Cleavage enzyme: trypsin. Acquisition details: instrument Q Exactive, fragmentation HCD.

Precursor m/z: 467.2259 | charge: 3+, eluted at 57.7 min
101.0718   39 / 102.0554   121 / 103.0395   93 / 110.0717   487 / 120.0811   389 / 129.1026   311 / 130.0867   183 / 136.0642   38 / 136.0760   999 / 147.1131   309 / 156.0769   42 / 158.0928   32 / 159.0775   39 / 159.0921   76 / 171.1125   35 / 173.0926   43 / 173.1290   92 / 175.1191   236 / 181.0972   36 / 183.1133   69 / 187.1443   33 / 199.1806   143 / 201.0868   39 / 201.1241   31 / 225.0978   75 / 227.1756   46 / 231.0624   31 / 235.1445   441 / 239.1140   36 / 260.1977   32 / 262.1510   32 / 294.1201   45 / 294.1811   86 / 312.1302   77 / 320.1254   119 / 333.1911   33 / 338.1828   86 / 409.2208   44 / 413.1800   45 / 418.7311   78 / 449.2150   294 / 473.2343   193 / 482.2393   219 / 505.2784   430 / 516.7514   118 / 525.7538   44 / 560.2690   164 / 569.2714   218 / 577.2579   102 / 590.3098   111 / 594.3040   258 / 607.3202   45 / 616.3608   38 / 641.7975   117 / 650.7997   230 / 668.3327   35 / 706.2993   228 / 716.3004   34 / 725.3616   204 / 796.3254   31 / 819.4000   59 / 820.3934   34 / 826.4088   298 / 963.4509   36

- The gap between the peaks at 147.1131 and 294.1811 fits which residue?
  They sit 147.0680 apart, and that matches phenylalanine (F) (residue mass 147.0684).

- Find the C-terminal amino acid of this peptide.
  That is lysine (K).

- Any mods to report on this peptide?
  No, nothing to report.

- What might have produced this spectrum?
  VYSSHTGYPGGFK
Estimated confidence: very high

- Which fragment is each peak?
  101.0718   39 n/a / 102.0554   121 n/a / 103.0395   93 n/a / 110.0717   487 imm H / 120.0811   389 imm F / 129.1026   311 y1-H2O / 130.0867   183 y1-NH3 / 136.0642   38 n/a / 136.0760   999 imm Y / 147.1131   309 y1 / 156.0769   42 n/a / 158.0928   32 n/a / 159.0775   39 internal TG / 159.0921   76 n/a / 171.1125   35 n/a / 173.0926   43 n/a / 173.1290   92 n/a / 175.1191   236 n/a / 181.0972   36 n/a / 183.1133   69 n/a / 187.1443   33 n/a / 199.1806   143 n/a / 201.0868   39 n/a / 201.1241   31 n/a / 225.0978   75 internal SH / 227.1756   46 n/a / 231.0624   31 n/a / 235.1445   441 a2 / 239.1140   36 internal HT / 260.1977   32 n/a / 262.1510   32 n/a / 294.1201   45 internal SSH-H2O / 294.1811   86 y2 / 312.1302   77 internal SSH / 320.1254   119 n/a / 333.1911   33 y3-H2O / 338.1828   86 n/a / 409.2208   44 n/a / 413.1800   45 internal SSHT / 418.7311   78 n/a / 449.2150   294 n/a / 473.2343   193 y9-H2O^2+ / 482.2393   219 y9^2+ / 505.2784   430 y5 / 516.7514   118 y10-H2O^2+ / 525.7538   44 y10^2+ / 560.2690   164 y11-H2O^2+ / 569.2714   218 y11^2+ / 577.2579   102 n/a / 590.3098   111 n/a / 594.3040   258 n/a / 607.3202   45 n/a / 616.3608   38 n/a / 641.7975   117 y12-H2O^2+ / 650.7997   230 y12^2+ / 668.3327   35 y6 / 706.2993   228 n/a / 716.3004   34 n/a / 725.3616   204 y7 / 796.3254   31 n/a / 819.4000   59 n/a / 820.3934   34 n/a / 826.4088   298 y8 / 963.4509   36 n/a

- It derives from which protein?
  Large ribosomal subunit protein uL13m (MRPL13, Q3SYS1, Bos taurus), residues 76 to 88 (shared; other genes: 1).

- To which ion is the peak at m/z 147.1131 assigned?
  mz=147.1131; ion=y1; description=the last residue (K), charge 1+

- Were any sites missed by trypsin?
  No, none.